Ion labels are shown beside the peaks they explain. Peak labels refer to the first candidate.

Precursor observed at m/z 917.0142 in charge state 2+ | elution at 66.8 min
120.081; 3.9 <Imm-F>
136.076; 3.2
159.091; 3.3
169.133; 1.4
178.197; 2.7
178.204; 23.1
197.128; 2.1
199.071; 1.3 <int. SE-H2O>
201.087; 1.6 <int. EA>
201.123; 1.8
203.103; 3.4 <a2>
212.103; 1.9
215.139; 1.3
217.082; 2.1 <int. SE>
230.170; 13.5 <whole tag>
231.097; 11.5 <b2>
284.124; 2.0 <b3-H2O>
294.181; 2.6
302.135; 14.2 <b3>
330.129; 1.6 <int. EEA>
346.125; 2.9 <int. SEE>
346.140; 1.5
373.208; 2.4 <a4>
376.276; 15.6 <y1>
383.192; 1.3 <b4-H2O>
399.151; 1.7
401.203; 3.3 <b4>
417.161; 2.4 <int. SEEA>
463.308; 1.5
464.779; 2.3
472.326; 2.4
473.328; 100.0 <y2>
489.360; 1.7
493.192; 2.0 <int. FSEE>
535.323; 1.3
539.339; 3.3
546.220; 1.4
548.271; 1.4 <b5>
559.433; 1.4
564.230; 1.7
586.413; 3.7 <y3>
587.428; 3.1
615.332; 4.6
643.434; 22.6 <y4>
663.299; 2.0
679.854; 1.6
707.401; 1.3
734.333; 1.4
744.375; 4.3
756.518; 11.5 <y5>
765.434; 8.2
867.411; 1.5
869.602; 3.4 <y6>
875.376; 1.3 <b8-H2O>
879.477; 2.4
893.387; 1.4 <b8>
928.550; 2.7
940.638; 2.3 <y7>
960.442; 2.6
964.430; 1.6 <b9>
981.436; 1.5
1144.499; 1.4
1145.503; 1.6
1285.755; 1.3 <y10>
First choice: TEAVFSEEALIGIPK[TMT6plex] (prob. 99%)
Molecular formula: C81[13C]4H138N17[15N]O26; Mass error: +0.2 ppm; Intensity explained: 69%; Protein match: Enoyl-[acyl-carrier-protein] reductase, mitochondrial (Mecr, Q9DCS3); Residues: 140-154; Residues the ladder does not order: T1-E2, S6-E8

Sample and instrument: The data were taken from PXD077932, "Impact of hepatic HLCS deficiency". Sample species: Mus musculus. Cleavage enzyme: trypsin. MS/MS on Orbitrap Fusion Lumos, fragmentation by HCD.